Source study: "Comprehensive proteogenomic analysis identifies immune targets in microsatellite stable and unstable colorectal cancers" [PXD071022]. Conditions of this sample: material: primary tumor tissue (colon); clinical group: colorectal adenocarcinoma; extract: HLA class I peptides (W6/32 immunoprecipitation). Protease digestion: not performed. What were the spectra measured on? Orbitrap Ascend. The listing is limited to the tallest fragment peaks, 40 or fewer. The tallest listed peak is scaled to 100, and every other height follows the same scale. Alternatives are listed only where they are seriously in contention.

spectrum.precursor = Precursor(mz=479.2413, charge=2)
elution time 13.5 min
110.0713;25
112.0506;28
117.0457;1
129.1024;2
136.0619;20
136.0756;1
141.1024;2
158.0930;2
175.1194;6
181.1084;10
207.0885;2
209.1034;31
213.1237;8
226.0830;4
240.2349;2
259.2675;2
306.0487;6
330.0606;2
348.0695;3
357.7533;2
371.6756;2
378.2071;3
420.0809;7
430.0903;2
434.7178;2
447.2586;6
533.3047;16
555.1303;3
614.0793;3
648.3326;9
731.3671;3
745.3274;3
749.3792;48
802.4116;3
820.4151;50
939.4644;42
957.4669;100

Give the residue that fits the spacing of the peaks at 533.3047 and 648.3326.
Delta = 115.0279; match: aspartate (D) (residue mass 115.0269).

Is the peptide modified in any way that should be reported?
No modifications to list.

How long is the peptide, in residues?
9 residues.

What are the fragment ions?
y1+ +R at 175.1194, y5+ at 533.3047, y6+ +D at 648.3326, y7+ +T at 749.3792, y8+ +A at 820.4151, b2+ +HA at 209.1034, y1-NH3+ at 158.0930, y7-H2O+ at 731.3671, y8-H2O+ at 802.4116, a2+ at 181.1084, imm. H at 110.0713

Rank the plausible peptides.
HATDSALSR
Conf.: 0.99

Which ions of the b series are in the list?
b2.

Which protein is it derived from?
Histone deacetylase complex subunit SAP130 (SAP130, Q9H0E3), residues 309 to 317.

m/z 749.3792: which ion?
That's y7+ at m/z 749.3792, in other words the last 7 residues (TDSALSR), charge 1+.